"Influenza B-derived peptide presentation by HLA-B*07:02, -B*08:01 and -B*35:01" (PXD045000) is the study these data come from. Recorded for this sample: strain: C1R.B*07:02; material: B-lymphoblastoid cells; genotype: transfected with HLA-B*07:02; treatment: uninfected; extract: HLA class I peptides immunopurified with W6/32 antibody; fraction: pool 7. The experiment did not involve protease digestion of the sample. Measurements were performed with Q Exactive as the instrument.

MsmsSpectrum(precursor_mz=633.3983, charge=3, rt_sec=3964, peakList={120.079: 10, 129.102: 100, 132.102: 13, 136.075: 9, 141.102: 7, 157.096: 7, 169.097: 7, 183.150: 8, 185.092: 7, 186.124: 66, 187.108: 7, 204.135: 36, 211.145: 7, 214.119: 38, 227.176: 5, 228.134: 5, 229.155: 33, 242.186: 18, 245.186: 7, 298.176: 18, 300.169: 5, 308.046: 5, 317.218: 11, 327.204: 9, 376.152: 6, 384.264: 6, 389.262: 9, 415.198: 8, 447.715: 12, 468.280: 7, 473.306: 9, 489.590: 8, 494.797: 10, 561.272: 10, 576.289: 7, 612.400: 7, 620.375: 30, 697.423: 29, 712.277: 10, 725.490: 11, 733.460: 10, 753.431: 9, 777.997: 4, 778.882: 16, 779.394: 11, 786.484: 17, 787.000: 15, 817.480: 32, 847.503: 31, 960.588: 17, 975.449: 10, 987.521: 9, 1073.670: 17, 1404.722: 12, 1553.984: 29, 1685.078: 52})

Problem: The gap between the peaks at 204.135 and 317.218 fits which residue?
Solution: Gap 113.083: leucine or isoleucine (L/I), residue mass 113.084.

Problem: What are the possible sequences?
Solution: NVLKEIKILNIFGVIKG (very strong)

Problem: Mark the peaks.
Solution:
| m/z | ion |
|---|---|
| 204.14 | y2 +KG |
| 317.22 | y3 +I |
| 473.31 | y5 +GV |
| 620.38 | y6 +F |
| 733.46 | y7 +I |
| 847.50 | y8 +N |
| 960.59 | y9 +L |
| 1073.67 | y10 +I |
| 1685.08 | y15 |
| 214.12 | b2 +NV |
| 327.20 | b3 +L |
| 697.42 | b6 +KEI |
| 187.11 | y2-NH3 |
| 1553.98 | y14-H2O |
| 186.12 | a2 |
| 129.10 | int GV-CO |
| 157.10 | int GV |
| 227.18 | int IL |
| 228.13 | int LN |
| 242.19 | int LK |
| 120.08 | immonium F |

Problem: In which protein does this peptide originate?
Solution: Transferrin receptor protein 1 (TFRC, P02786), residues 379 to 395.

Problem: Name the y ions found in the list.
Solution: y2, y3, y5, y6, y7, y8, y9, y10 and y15.

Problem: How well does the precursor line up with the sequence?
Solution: The m/z should be 633.3994 in theory, so the error is -1.8 ppm.